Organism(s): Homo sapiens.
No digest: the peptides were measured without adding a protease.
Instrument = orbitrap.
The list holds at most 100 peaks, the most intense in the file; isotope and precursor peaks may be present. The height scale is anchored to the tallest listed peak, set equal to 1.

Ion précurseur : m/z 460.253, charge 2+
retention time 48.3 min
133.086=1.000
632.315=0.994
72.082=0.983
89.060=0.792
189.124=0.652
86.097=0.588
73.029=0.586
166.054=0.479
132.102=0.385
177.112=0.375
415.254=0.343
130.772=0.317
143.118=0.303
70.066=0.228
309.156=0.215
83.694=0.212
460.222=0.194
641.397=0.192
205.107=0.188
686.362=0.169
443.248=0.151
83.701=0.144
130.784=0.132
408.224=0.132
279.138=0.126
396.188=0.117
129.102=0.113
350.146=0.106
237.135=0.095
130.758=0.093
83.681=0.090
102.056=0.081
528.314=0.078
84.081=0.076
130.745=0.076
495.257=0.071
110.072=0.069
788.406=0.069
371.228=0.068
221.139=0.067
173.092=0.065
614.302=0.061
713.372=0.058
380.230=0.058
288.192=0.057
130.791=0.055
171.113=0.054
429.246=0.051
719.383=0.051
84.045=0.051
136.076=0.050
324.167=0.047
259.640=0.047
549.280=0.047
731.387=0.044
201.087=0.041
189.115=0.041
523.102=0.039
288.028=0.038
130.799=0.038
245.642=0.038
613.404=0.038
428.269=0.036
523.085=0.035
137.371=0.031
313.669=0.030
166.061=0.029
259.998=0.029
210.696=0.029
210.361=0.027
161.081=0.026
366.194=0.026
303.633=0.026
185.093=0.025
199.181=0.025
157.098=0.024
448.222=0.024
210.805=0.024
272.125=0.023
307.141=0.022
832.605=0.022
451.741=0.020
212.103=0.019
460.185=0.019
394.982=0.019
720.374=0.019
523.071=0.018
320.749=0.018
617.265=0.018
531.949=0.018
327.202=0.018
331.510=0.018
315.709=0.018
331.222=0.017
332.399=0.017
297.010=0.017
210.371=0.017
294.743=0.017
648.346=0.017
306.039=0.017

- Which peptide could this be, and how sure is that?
  VHSPPNVGL
Match confidence: 0.99

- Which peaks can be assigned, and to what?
  b6: 632.32
immonium V: 72.08
y2: 189.12
immonium L/I: 86.10
y1: 132.10
immonium P: 70.07
int. PPN: 309.16
int. PPNV: 408.22
int. SPPN: 396.19
b2: 237.14
immonium H: 110.07
b8: 788.41
b6-H2O: 614.30
b7-H2O: 713.37
y3: 288.19
y2-H2O: 171.11
b3: 324.17
b5++: 259.64
b7: 731.39
b7++: 366.19
precursor-NH3++: 451.74

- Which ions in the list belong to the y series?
  y1, y2 and y3.

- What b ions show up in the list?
  b2, b3, b5, b6, b7 and b8.

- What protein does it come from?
  PH-interacting protein (PHIP, Q8WWQ0), residues 681 to 689.